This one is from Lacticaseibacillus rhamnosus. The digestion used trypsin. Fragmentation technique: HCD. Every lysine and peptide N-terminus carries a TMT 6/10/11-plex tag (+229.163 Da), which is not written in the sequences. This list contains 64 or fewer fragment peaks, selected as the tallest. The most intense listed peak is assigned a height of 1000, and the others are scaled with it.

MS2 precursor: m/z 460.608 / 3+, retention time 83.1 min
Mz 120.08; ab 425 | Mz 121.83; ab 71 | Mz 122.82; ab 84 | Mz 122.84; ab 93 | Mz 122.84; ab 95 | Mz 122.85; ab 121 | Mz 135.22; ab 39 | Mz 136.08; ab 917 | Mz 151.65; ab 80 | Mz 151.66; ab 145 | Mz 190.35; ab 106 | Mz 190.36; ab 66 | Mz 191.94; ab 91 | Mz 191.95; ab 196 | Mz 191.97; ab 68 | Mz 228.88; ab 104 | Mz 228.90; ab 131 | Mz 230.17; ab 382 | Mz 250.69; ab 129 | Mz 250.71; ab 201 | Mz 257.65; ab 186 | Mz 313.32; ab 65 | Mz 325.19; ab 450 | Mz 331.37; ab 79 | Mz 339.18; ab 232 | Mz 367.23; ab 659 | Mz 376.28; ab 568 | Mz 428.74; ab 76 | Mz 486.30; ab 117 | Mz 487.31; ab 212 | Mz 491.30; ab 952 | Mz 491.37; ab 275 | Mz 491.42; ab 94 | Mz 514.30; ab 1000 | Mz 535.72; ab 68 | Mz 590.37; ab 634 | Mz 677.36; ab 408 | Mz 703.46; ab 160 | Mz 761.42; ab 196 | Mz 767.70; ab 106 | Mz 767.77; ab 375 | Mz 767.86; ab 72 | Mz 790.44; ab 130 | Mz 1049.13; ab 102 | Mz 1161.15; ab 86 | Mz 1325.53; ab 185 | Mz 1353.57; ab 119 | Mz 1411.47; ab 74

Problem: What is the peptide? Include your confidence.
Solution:
- HFYLVDK, 99%

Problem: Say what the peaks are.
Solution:
376.28	y1
491.30	y2
590.37	y3
703.46	y4
367.23	b1
514.30	b2
257.65	b2 2+
677.36	b3
339.18	b3 2+
790.44	b4
486.30	a2
120.08	imm(F)
136.08	imm(Y)
230.17	intact tag